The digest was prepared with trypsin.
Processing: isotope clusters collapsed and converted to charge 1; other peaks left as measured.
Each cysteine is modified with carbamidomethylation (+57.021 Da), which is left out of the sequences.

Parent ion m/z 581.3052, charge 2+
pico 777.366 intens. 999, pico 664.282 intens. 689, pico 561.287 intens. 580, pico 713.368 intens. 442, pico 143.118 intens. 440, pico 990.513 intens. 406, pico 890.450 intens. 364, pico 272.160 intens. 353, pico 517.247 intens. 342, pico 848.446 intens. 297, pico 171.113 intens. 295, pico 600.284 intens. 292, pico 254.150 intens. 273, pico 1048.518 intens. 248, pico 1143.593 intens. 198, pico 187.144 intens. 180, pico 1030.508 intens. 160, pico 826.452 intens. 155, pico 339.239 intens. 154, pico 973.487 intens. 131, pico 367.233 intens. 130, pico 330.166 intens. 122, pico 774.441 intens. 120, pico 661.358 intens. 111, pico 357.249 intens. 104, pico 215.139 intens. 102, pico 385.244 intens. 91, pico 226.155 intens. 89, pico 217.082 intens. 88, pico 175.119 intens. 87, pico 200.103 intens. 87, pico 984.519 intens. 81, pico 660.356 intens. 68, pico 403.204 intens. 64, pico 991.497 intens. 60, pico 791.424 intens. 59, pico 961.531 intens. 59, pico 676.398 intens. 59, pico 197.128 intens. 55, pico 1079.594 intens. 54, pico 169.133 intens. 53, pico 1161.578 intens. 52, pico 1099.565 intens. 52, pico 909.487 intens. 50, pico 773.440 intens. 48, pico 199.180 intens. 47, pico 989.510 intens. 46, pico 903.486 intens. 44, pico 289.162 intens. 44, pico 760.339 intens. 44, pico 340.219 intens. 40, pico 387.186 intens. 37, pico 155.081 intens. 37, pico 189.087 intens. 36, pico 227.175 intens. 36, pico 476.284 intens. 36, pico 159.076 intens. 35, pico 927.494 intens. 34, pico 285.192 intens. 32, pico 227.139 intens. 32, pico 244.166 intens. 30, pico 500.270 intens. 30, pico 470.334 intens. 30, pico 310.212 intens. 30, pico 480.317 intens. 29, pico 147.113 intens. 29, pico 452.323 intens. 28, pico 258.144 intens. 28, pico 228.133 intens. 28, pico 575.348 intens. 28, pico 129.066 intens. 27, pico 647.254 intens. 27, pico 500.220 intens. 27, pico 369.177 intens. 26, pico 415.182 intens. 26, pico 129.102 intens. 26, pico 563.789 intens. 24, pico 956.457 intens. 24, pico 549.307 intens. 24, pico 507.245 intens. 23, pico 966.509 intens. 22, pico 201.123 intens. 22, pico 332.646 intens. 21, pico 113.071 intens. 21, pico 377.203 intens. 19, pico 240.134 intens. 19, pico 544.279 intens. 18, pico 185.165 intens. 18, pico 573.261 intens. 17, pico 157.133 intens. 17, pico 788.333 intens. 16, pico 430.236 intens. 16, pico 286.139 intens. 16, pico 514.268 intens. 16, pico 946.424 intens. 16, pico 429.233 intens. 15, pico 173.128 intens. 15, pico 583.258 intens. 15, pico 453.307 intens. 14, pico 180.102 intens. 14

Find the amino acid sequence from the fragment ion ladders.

The neutral mass calculated from the precursor m/z 581.3052 and charge 2+ is 1160.596 Da.

Beginning at water plus a proton (19.018), read the y ions from the C-terminus:
y1 175.119: +156.101 = R
y2 289.162: +114.043 = N
y3 403.204: +114.042 = N
y4 517.247: +114.043 = N
y5 664.282: +147.035 = M(+15.99)
y6 777.366: +113.084 = L/I
y7 890.450: +113.084 = L/I
y8 991.497: +101.047 = T
y9 1048.518: +57.021 = G
Last y -> MH+ (whole peptide): 113.09 = L/I

b series from the N-terminal end, starting value H+ (1.007):
b2 171.113: +170.106 = a gap consistent with A + V, or G + L/I
b3 272.160: +101.047 = T
b4 385.244: +113.084 = L/I

For the matched peptide, LGTLLM(ox)NNNR, the calculated mass is 1160.597 Da. The steps do not tell L from I, so the letters chosen there are not shown by the ladders.

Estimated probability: 99%
Peak identities: 175.12 -> y1; 289.16 -> y2; 403.20 -> y3; 517.25 -> y4; 664.28 -> y5; 332.65 -> y5^2; 777.37 -> y6; 890.45 -> y7; 991.50 -> y8; 1048.52 -> y9; 171.11 -> b2; 272.16 -> b3; 385.24 -> b4; 500.22 -> y4-NH3; 600.28 -> y5-CH4SO; 647.25 -> y5-NH3; 713.37 -> y6-CH4SO; 760.34 -> y6-NH3; 826.45 -> y7-CH4SO; 927.49 -> y8-CH4SO; 973.49 -> y8-H2O; 984.52 -> y9-CH4SO; 1030.51 -> y9-H2O; 254.15 -> b3-H2O; 367.23 -> b4-H2O; 480.32 -> b5-H2O; 143.12 -> a2; 244.17 -> a3; 357.25 -> a4; 549.31 -> precursor-CH4SO^2; 159.08 -> internal-GT; 187.14 -> internal-TL-CO; 197.13 -> internal-TL-H2O; 199.18 -> internal-LL-CO; 215.14 -> internal-TL; 227.18 -> internal-LL